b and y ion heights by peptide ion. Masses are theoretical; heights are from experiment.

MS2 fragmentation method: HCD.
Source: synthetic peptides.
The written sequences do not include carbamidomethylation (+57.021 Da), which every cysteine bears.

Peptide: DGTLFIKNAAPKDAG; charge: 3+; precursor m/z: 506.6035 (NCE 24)
(173.056 5) [b2] / (244.129 10) [y5^2] / (274.103 16) [b3] / (279.648 2) [y6^2] / (372.188 1) [y8^2] /
(387.187 3) [b4] / (390.198 3) [y4] / (436.235 13) [y9^2] / (445.243 6) [b8^2] / (480.761 15) [b9^2] /
(487.251 100) [y5] / (492.777 12) [y10^2] / (534.256 5) [b5] / (558.288 16) [y6] / (566.311 46) [y11^2] /
(622.854 32) [y12^2] / (629.325 9) [y7] / (647.340 4) [b6] / (673.377 9) [y13^2] / (701.888 2) [y14^2] /
(721.886 1) [b14^2] / (743.368 5) [y8] / (775.435 1) [b7] / (871.463 2) [y9] / (889.478 4) [b8] /
(960.515 8) [b9] / (1031.552 1) [b10]

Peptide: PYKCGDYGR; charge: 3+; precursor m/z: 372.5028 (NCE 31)
(175.119 10) [y1] / (232.140 22) [y2] / (261.123 6) [b2] / (361.152 4) [b6^2] / (364.145 2) [y6^2] /
(389.218 1) [b3] / (395.204 65) [y3] / (428.193 31) [y7^2] / (509.724 18) [y8^2] / (510.231 19) [y4] /
(549.249 2) [b4] / (567.252 34) [y5] / (606.270 2) [b5] / (727.283 100) [y6] / (855.378 5) [y7]

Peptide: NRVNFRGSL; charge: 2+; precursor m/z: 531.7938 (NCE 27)
(132.102 28) [y1] / (219.134 25) [y2] / (271.151 32) [b2] / (276.155 9) [y3] / (370.220 12) [b3] /
(394.220 78) [b6^2] / (422.730 10) [b7^2] / (432.257 11) [y4] / (466.246 47) [b8^2] / (474.772 23) [y8^2] /
(484.263 18) [b4] / (579.325 18) [y5] / (631.331 23) [b5] / (693.368 48) [y6] / (792.436 100) [y7]

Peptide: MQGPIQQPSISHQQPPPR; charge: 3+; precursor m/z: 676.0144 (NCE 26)
(260.106 33) [b2] / (317.128 9) [b3] / (369.224 1) [y3] / (430.230 2) [y7^2] / (466.277 14) [y4] /
(473.746 3) [y8^2] / (527.265 3) [b5] / (530.288 1) [y9^2] / (573.804 2) [y10^2] / (594.336 3) [y5] /
(622.331 34) [y11^2] / (655.323 2) [b6] / (686.360 8) [y12^2] / (722.394 3) [y6] / (750.389 11) [y13^2] /
(780.883 2) [b14^2] / (783.382 3) [b7] / (806.931 4) [y14^2] / (855.458 21) [y15^2] / (859.453 2) [y7] /
(883.968 100) [y16^2] / (946.485 4) [y8] / (947.998 3) [y17^2] / (1243.654 8) [y11]

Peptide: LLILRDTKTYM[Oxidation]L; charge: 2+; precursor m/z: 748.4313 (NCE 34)
(132.102 10) [y1] / (227.175 100) [b2] / (279.137 67) [y2] / (340.259 24) [b3] / (442.201 18) [y3] /
(527.835 31) [b9^2] / (609.366 14) [b10^2] / (609.445 8) [b5] / (635.347 18) [y10^2] / (682.884 10) [b11^2] /
(691.889 59) [y11^2] / (724.472 47) [b6] / (772.391 8) [y6] / (825.519 22) [b7] / (953.614 94) [b8] /
(1054.662 29) [b9] / (1156.603 10) [y9] / (1217.725 29) [b10] / (1269.687 20) [y10]